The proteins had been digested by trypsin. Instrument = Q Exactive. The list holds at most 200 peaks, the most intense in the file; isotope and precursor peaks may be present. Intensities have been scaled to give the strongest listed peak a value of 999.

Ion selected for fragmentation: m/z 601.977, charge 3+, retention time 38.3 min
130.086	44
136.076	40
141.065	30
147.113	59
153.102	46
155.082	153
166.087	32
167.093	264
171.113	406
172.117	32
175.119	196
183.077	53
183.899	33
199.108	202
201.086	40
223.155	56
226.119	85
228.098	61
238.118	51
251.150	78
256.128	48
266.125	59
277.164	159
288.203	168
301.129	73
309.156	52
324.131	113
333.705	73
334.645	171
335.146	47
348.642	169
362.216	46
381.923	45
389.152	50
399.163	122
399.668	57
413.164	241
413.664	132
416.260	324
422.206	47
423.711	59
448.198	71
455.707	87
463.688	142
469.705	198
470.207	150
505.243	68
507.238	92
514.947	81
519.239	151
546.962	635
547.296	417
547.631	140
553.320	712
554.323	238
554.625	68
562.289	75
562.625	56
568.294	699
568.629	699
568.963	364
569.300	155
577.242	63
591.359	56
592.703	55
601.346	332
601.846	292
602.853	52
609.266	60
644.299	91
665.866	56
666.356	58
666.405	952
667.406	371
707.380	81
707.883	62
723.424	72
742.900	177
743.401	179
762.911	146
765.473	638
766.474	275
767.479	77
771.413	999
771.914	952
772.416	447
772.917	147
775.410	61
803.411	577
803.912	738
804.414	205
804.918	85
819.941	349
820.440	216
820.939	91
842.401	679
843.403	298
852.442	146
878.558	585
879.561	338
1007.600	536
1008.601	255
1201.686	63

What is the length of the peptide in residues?
Length: 15 residues.

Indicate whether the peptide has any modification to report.
Yes, the peptide bears oxidation on M5 and carbamidomethylation on H7.

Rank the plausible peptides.
TPGAM[+15.9949]EH[+57.0215]ELVLHQLR [fairly high]

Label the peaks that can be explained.
y1+	175.12
y2+	288.20
y3+	416.26
y4+	553.32
y4++	277.16
y5+	666.41
y5++	333.71
y6+	765.47
y7+	878.56
y8+	1007.60
y9+	1201.69
y10++	665.87
y13++	803.41
y14+++	568.29
b2+	199.11
b3+	256.13
b7++	399.16
b8++	463.69
y13-CH4SO++	771.41
b3-H2O+	238.12
b4-H2O+	309.16
a2+	171.11
internal PG	155.08
internal LH-CO	223.16
internal PGA	226.12
internal LH	251.15
internal HQ	266.13
internal EH[+57.0215]	324.13
a2+ isotope	172.12
b7++ isotope	399.67
y4+ isotope	554.32
y14+++ isotope	568.63
y14+++ 2nd isotope	568.96
y14+++ 3rd isotope	569.30
y5+ isotope	667.41
y6+ isotope	766.47
y6+ 2nd isotope	767.48
y13-CH4SO++ isotope	771.91
y13-CH4SO++ 2nd isotope	772.42
y13-CH4SO++ 3rd isotope	772.92
y13++ isotope	803.91
y13++ 2nd isotope	804.41
y13++ 3rd isotope	804.92
y7+ isotope	879.56
y8+ isotope	1008.60